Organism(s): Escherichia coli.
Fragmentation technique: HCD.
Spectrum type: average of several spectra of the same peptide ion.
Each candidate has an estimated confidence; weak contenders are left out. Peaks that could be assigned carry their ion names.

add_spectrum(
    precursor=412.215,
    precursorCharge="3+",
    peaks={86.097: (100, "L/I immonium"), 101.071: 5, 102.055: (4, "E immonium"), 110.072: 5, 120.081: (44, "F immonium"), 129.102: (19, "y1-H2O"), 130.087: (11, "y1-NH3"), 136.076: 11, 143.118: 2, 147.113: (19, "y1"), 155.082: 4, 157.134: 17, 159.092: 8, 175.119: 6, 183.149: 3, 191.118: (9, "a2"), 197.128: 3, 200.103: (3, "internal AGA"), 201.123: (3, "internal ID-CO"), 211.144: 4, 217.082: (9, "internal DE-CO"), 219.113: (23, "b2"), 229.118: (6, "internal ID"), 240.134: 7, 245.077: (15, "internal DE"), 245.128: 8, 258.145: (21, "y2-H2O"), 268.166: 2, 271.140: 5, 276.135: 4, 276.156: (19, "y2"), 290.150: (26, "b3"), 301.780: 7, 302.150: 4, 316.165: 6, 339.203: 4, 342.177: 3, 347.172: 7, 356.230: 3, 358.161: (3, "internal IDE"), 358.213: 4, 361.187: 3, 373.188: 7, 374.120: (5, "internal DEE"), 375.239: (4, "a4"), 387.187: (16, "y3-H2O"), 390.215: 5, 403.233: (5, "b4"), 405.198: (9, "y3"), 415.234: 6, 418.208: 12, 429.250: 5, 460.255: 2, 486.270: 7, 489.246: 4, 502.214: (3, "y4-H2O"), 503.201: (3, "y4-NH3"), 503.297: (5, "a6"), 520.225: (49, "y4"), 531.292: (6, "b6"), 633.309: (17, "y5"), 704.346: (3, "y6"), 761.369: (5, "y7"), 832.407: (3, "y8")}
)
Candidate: FAALAGAIDEEK
Probability correct: 99%
Elemental formula: C55H87N13O19
Calculated monoisotopic mass: 1233.6241 Da
Cleavages seen: 10 of 11
Protein match: Delta-aminolevulinic acid dehydratase (hemB, P0ACB2)
Position in protein: 281-292